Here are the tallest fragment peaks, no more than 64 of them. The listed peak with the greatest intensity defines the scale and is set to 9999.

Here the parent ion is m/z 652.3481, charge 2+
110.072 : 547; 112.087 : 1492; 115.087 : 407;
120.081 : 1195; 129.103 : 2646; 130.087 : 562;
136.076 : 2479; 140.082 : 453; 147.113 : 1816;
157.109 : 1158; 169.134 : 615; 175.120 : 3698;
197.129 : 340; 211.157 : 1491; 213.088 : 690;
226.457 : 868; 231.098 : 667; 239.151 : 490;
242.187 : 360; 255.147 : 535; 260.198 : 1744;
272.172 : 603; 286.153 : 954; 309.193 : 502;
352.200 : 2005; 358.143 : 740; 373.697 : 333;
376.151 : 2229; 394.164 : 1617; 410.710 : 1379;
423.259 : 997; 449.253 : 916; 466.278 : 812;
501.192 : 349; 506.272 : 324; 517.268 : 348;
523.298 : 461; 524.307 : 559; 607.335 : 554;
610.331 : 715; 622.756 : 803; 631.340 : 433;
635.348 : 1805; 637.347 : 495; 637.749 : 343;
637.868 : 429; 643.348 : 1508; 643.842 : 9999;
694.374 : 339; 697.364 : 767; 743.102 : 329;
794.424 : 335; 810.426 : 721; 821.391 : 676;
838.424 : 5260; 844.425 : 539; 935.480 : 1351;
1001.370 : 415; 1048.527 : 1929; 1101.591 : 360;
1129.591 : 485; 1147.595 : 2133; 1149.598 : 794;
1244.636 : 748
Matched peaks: 175.120 y1 +R, 272.172 y2 +P, 466.278 y4 +PP, 523.298 y5 +G, 610.331 y6 +S, 697.364 y7 +S, 844.425 y8 +F, 1048.527 y10 +GF, 1147.595 y11 +V, 607.335 b5, 694.374 b6 +S, 838.424 b8 +SG, 935.480 b9 +P, 1129.591 b11 +PP, 157.109 y1-H2O, 255.147 y2-NH3, 352.200 y3-NH3, 449.253 y4-NH3, 506.272 y5-NH3, 239.151 b2-NH3, 821.391 b8-NH3, 410.710 b8-H2O^2, 810.426 a8, 1101.591 a11, 643.348 parent-H2O^2, 643.842 parent-NH3^2, 112.087 immonium R-NH3, 120.081 immonium F
Possible peptides:
#1 RVGFFSSGPPPR | secure, 99%
Modified residues: none
Calculated monoisotopic mass: 1302.6833 Da
Observed mass: 1302.682 Da

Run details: The peptides result from digestion with trypsin. The technique used to fragment the peptides was HCD.